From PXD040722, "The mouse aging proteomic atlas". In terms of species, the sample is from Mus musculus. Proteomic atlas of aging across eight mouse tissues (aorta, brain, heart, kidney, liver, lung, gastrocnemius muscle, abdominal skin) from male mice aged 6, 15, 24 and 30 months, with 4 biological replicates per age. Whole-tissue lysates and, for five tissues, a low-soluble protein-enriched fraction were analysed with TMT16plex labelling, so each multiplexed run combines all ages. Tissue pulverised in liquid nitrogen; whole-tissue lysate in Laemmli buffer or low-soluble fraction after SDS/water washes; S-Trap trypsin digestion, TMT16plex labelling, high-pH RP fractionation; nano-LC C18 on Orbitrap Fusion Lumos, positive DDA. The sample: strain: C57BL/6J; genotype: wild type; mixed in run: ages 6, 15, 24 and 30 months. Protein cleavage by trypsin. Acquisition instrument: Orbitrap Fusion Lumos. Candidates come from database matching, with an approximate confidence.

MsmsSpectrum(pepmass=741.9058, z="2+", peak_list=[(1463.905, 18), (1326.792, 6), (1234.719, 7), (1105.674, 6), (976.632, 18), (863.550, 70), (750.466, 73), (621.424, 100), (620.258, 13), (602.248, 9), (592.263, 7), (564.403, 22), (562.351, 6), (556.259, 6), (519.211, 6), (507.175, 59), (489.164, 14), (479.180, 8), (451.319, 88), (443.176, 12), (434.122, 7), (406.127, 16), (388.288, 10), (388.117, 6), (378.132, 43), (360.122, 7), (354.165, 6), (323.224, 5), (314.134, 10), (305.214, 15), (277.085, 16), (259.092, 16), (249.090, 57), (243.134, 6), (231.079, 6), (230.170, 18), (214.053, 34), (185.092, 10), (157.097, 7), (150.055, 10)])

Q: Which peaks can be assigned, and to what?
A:
185.092  b2-CH4SO+
231.079  b2-H2O+
243.134  internal-EI
249.090  b2+
259.092  internal-EE
277.085  internal-M(ox)E
305.214  whole tag
314.134  b3-CH4SO+
360.122  b3-H2O+
378.132  b3+
388.117  internal-M(ox)EE-H2O
406.127  internal-M(ox)EE
443.176  b4-CH4SO+
451.319  y1+
479.180  a4+
489.164  b4-H2O+
507.175  b4+
519.211  internal-M(ox)EEI
556.259  b5-CH4SO+
564.403  y2+
592.263  a5+
602.248  b5-H2O+
620.258  b5+
621.424  y3+
750.466  y4+
863.550  y5+
976.632  y6+
1105.674  y7+
1234.719  y8+

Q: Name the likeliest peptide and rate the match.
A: TM(ox)EEILEGLK(tmtpro)
Confidence in the match: 99%

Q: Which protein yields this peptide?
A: Serine protease inhibitor A3K (Serpina3k, P07759), residues 94 to 103.

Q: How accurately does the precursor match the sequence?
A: Calculated m/z: 741.9059; error: -0.1 ppm.

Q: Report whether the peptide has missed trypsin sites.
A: None were missed.